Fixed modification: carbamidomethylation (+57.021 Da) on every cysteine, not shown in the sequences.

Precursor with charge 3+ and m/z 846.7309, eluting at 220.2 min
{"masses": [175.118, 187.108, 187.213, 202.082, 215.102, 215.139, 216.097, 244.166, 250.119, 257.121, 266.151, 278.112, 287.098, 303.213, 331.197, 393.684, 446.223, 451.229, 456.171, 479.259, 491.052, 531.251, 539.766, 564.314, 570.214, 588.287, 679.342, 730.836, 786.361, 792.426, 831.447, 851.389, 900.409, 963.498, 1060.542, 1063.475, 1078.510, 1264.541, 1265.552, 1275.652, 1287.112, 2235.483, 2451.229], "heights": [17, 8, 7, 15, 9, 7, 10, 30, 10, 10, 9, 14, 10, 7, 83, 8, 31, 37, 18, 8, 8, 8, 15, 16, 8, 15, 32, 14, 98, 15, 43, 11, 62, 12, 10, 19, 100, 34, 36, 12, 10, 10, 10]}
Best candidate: DVVHIDIGNDPVSNYNPNEDPSK
Estimated confidence: almost certain
Modifications: none; Chemical formula: C108H164N30O41; Monoisotopic mass: 2537.1670 Da; Mass error: +1.5 ppm; Source protein: Phosphatidylinositol transfer protein N-terminal domain-containing protein (TRIADDRAFT_59214, B3S566); Order taken from the database: D1-V2, V3-H4, G8-N9, S13-N14, P17-E19, P21-K23
Peak identities: 187.108 -> a2, 202.082 -> int(SN), 215.102 -> b2, 250.119 -> int(NY-CO), 278.112 -> int(NY), 287.098 -> int(GND), 331.197 -> y3, 393.684 -> y7++, 446.223 -> y4, 451.229 -> b4, 456.171 -> int(PNED), 479.259 -> int(HIDI), 531.251 -> b10-NH3++, 539.766 -> b10++, 564.314 -> b5, 588.287 -> b11++, 679.342 -> b6, 730.836 -> y13++, 786.361 -> y7, 792.426 -> b7, 831.447 -> b8-H2O, 900.409 -> y8, 963.498 -> b9, 1063.475 -> y9, 1078.510 -> b10, 1264.541 -> y11, 1265.552 -> y11 isotope

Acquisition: The sample under study is from Trichoplax sp. H2. Recorded for this sample: material: whole animals. The digesting enzyme was trypsin. Recorded with HCD fragmentation (instrument: Q Exactive).